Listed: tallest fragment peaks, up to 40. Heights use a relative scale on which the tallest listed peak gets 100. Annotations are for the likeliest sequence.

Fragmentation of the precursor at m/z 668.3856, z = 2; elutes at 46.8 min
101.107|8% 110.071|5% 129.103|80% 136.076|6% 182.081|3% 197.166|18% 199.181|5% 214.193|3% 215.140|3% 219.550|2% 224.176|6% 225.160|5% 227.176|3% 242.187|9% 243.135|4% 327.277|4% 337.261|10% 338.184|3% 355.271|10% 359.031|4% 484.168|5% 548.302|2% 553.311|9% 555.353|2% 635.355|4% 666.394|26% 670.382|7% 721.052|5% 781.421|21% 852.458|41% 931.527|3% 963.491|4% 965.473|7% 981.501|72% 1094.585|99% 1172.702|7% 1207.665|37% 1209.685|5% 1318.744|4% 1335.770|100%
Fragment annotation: 182.081 (y1 +Y), 338.184 (y2 +R), 553.311 (y4 +SK), 666.394 (y5 +I), 781.421 (y6 +D), 852.458 (y7 +A), 981.501 (y8 +E), 1094.585 (y9 +I), 1207.665 (y10 +L), 242.187 (b2 +KL), 355.271 (b3 +I), 555.353 (b5 +EA), 670.382 (b6 +D), 963.491 (y8-H2O), 224.176 (b2-H2O), 225.160 (b2-NH3), 337.261 (b3-H2O), 101.107 (a1), 214.193 (a2), 327.277 (a3), 1335.770 (prec), 199.181 (LI-CO internal), 215.140 (IE-CO internal), 227.176 (LI internal), 243.135 (IE internal), 136.076 (Imm-Y)
Interpretation: KLIEADISKRY
Confidence in the match: near certain
Molecular formula: C60H102N16O18
Monoisotopic mass: 1334.7558 Da
Precursor error: +0.6 ppm
Protein match: CDK5 regulatory subunit-associated protein 3 (CDK5RAP3, Q96JB5)
Residues: 484-494
Species: Homo sapiens
Precursor neutral mass: 1334.757 Da
Order taken from the database: S8-K9

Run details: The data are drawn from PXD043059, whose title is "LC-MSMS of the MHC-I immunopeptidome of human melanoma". Origin (species): Homo sapiens. Conditions of this sample: extract: MHC class I immunoprecipitated peptides. No protease digestion was performed before the peptides were measured. Instrument used: orbitrap.